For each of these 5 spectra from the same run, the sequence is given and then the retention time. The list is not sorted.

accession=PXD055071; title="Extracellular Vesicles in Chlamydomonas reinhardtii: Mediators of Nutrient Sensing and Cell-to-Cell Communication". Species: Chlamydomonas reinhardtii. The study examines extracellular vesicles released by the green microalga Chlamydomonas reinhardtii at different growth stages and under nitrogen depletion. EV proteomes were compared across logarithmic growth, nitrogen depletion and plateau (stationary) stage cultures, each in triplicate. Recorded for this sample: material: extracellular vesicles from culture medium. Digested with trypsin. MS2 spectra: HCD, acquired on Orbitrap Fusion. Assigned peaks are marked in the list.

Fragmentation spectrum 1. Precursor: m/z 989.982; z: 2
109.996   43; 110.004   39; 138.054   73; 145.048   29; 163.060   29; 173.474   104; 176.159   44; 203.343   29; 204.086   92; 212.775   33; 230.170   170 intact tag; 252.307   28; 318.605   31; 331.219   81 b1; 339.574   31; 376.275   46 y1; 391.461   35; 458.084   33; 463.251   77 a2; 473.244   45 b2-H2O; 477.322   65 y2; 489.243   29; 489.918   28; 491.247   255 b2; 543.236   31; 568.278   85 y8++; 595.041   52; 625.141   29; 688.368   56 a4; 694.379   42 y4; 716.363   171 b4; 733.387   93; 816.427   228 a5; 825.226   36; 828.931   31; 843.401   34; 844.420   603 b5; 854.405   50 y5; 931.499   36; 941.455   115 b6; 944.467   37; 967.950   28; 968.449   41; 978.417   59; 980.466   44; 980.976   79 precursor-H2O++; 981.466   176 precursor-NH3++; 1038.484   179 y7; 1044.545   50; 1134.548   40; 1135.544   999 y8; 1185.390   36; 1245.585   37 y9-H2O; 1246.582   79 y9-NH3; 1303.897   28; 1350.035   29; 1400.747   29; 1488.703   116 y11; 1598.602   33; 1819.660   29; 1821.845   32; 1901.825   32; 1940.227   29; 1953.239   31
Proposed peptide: [TMT6plex]-TC[Carbamidomethyl]PQQPPSC[Carbamidomethyl]GC[Carbamidomethyl]TK[TMT6plex] 99%
tR = 9.7 min

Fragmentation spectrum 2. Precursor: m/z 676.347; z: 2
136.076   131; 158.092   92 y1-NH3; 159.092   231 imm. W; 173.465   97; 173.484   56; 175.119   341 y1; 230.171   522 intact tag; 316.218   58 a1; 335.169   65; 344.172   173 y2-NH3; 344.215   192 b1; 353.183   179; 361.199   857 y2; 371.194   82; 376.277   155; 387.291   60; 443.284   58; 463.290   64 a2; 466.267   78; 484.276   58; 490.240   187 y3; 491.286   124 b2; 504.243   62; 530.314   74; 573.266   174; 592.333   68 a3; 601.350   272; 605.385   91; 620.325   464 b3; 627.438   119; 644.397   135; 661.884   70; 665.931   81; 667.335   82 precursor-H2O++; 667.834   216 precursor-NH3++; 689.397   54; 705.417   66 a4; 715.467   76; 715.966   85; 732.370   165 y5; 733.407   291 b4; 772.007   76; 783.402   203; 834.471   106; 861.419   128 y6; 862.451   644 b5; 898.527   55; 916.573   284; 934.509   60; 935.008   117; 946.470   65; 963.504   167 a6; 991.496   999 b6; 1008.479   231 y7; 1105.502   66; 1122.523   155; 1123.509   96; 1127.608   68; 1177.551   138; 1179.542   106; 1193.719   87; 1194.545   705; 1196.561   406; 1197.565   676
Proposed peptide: [TMT6plex]-NFEIEEWR 99%
tR = 24.8 min

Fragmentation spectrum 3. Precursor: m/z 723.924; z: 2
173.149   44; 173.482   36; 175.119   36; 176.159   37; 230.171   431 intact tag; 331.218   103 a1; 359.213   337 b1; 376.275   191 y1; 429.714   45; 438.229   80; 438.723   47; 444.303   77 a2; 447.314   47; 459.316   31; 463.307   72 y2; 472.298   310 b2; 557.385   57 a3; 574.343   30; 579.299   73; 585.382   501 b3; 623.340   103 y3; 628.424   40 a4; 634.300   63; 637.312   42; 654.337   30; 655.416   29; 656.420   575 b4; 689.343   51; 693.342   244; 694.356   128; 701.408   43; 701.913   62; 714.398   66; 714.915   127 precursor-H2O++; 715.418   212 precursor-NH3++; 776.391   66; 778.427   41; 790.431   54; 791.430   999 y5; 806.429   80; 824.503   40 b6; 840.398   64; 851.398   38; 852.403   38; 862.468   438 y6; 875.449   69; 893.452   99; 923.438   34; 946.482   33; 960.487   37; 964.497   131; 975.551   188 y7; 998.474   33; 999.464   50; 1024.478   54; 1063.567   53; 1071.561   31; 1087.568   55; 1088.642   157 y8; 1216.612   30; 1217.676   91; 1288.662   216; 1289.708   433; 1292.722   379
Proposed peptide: [TMT6plex]-ELLAPAC[Carbamidomethyl]SK[TMT6plex] 99%
tR = 18.9 min

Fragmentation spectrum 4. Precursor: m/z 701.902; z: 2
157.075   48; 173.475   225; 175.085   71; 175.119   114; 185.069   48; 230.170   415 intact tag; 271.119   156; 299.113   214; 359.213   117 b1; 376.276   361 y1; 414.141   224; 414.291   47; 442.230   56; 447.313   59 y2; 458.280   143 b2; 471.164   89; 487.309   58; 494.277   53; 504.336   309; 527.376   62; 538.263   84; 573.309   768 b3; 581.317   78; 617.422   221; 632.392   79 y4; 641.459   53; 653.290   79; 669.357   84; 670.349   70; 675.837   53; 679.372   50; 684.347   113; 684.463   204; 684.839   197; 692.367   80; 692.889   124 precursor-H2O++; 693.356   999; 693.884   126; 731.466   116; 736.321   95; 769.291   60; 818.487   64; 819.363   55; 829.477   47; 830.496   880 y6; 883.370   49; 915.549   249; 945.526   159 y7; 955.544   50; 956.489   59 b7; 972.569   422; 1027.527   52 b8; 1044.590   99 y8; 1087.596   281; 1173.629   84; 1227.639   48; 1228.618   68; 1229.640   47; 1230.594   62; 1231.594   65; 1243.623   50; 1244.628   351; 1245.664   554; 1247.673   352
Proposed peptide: [TMT6plex]-EVDPTGQAK[TMT6plex] 95%
tR = 10.8 min

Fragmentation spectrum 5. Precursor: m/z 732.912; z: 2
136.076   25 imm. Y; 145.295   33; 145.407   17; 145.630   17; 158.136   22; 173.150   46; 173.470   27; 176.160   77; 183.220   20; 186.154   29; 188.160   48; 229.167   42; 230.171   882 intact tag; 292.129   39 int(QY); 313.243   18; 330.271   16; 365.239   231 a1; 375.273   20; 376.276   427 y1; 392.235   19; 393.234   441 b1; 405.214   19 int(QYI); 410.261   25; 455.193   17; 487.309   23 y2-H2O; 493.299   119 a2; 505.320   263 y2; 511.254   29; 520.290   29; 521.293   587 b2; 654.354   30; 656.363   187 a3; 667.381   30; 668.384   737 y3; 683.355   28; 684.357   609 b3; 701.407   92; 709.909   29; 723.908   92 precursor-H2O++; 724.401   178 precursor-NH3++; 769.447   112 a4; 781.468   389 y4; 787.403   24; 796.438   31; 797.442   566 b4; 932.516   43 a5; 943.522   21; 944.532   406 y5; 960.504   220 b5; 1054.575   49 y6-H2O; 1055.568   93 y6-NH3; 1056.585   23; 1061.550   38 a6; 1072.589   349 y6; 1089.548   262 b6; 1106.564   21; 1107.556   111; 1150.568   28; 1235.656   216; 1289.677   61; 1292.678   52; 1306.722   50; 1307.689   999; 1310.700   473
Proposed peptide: [TMT6plex]-YQYIYEK[TMT6plex] 99%
tR = 21.2 min